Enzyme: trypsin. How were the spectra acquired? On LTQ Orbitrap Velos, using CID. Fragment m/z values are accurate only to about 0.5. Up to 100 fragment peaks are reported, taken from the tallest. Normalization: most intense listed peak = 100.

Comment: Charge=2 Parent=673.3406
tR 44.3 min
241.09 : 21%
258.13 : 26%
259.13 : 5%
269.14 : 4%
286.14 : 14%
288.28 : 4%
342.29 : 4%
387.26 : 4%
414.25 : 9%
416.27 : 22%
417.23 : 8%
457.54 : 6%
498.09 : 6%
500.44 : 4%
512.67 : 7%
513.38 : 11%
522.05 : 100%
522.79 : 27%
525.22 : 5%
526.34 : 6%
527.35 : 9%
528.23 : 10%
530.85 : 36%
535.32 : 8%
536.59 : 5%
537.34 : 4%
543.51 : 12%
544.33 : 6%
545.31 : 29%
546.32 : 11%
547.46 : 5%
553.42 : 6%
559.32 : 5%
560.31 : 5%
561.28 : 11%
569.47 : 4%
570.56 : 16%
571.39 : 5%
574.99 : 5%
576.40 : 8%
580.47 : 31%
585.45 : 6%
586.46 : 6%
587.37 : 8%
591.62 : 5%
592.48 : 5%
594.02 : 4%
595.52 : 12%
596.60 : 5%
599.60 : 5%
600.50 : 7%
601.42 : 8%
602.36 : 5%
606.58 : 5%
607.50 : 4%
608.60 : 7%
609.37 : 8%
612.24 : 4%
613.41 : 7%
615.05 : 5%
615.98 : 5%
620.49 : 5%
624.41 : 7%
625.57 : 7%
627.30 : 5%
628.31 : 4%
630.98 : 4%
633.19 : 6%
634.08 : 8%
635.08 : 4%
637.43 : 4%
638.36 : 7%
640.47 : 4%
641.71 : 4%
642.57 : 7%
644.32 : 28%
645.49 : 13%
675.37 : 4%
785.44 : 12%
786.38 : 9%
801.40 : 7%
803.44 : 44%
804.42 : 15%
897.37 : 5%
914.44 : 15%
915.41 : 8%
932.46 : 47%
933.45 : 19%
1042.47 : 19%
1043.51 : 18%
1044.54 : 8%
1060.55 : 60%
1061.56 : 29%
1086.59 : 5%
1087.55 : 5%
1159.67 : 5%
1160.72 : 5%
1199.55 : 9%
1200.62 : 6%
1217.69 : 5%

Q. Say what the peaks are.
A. 416.27 is y(3) +RLK; 545.31 is y(4) +E; 803.44 is y(6) +EE; 932.46 is y(7) +E; 1060.55 is y(8) +Q; 530.85 is y(8)(2+); 1159.67 is y(9) +V; 580.47 is y(9)(2+); 286.14 is b(2) +WV; 414.25 is b(3) +Q; 801.40 is b(6) +EEE; 1086.59 is b(8) +ER; 1199.55 is b(9) +L; 527.35 is y(4)-H2O; 528.23 is y(4)-NH3; 785.44 is y(6)-H2O; 914.44 is y(7)-H2O; 1042.47 is y(8)-H2O; 522.05 is y(8)-H2O(2+); 525.22 is b(4)-H2O; 258.13 is a(2); 644.32 is a(5); 417.23 is y(3) M+1; 546.32 is y(4) M+1; 804.42 is y(6) M+1; 933.45 is y(7) M+1; 1061.56 is y(8) M+1; 1200.62 is b(9) M+1

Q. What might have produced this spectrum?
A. WVQEEEERLK, probability 99%

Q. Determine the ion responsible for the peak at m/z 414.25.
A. What appears at m/z 414.25 is b(3), namely the first 3 residues (WVQ), charge 1+.

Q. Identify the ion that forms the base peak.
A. The annotation at m/z 522.05 is y(8)-H2O(2+), which stands for the last 8 residues (QEEEERLK), charge 2+ after loss of water.

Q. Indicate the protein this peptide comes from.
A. Uncharacterized protein (mhp537, Q600B9, Mesomycoplasma hyopneumoniae), residues 363 to 372.

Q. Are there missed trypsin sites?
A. After R8; 1 in total.